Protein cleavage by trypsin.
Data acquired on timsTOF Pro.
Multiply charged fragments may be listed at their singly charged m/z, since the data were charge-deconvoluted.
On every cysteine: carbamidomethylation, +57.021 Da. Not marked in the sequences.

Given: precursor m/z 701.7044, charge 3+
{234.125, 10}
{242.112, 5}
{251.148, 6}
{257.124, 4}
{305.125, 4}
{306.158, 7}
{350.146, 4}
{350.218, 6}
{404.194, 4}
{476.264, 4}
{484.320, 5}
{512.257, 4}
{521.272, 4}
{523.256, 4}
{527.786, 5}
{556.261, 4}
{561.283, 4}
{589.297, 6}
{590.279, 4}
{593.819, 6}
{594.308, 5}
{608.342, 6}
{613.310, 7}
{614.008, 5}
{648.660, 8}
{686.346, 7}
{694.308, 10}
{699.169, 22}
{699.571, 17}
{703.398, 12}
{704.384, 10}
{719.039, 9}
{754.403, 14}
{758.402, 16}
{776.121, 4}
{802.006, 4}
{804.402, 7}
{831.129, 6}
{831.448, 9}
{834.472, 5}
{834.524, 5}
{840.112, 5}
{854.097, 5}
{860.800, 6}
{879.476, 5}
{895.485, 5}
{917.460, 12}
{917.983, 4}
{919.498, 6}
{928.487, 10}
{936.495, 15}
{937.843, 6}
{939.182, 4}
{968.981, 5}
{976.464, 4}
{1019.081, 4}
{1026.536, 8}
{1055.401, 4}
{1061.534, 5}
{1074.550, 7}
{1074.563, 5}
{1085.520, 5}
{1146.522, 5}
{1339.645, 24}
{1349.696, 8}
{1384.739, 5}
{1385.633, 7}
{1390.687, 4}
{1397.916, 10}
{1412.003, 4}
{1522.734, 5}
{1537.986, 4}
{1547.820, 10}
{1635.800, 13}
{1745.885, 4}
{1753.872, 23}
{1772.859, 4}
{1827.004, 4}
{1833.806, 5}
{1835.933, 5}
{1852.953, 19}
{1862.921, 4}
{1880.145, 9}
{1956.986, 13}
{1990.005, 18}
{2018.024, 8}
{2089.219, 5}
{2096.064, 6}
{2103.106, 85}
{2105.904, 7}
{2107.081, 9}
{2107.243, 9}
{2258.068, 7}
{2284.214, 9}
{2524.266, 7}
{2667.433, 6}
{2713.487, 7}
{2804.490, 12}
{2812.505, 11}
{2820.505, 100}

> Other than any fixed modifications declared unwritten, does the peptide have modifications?
The answer is no.

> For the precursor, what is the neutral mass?
The expression (m/z − 1.00728) × 3 evaluates to 2102.091 Da.

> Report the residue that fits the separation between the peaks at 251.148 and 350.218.
The distance between the peaks is 99.070, which fits the residue mass of valine (V), 99.068.

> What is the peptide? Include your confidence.
1) LHVAWFYIHGTFYHLAK, probability 99%

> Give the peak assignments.
251.148 (b2+), 350.218 (b3+), 593.819 (y10++), 754.403 (b6+), 879.476 (y7+), 917.460 (b7+), 917.983 (y15-H2O++), 936.495 (y8+), 1349.696 (y11+), 1635.800 (b13+), 1753.872 (y14+), 1772.859 (b14+), 1835.933 (y15-NH3+), 1852.953 (y15+), 1956.986 (b16+), 1990.005 (y16+)

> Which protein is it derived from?
Peroxisome biogenesis factor 10 (Pex10, B1AUE5), residues 175 to 191.